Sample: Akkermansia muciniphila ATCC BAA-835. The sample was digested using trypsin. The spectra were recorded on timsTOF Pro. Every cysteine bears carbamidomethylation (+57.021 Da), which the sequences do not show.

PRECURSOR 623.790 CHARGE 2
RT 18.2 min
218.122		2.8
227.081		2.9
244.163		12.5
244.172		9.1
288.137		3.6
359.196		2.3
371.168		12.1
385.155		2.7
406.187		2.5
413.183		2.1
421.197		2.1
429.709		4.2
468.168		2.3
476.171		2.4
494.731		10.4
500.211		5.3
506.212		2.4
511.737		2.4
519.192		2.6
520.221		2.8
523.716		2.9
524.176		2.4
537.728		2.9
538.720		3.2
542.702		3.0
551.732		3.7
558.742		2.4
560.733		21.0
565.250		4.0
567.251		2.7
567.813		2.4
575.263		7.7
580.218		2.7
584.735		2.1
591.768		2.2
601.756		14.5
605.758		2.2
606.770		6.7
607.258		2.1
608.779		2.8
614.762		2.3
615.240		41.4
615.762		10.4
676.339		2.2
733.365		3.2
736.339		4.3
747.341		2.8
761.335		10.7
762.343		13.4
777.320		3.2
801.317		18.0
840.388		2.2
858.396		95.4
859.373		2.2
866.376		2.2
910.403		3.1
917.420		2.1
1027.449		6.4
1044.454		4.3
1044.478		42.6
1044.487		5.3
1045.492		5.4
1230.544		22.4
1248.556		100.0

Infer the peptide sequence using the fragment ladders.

The precursor sits at m/z 623.790 with charge 2+, so the neutral mass is 1245.565 Da.

The y series is read from the C-terminus and starts from water plus a proton (19.018):
y2 244.163: +225.145 = a gap that fits K + P (order open)
y3 359.196: +115.033 = D
y5 575.263: +216.067 = a gap that fits D + T, or E + S (order open)
y6 761.335: +186.072 = W
y7 858.396: +97.061 = P
y8 1044.478: +186.082 = W
Interval from the last y ion to the full peptide (MH+): 202.09 = a gap that fits A + M, or T + T (order open)

Combined: {202.09}WPW{216.067}D{225.145}. These steps give only the mass of each gap.

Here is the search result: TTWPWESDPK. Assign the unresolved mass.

Gap 202.09 -> TT (202.095)
Gap 216.067 -> ES (216.075)
Gap 225.145 -> PK (225.148)
Peptide mass: 1245.567 Da (calculated).

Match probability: 0.99
Ions assigned:
- 244.16: y2
- 288.14: y5++
- 359.20: y3
- 371.17: b3-H2O
- 413.18: internal-PWE
- 421.20: y7-NH3++
- 429.71: y7++
- 500.21: internal-PWES
- 575.26: y5
- 615.24: internal-PWESD
- 761.34: y6
- 840.39: y7-H2O
- 858.40: y7
- 1027.45: y8-NH3
- 1044.48: y8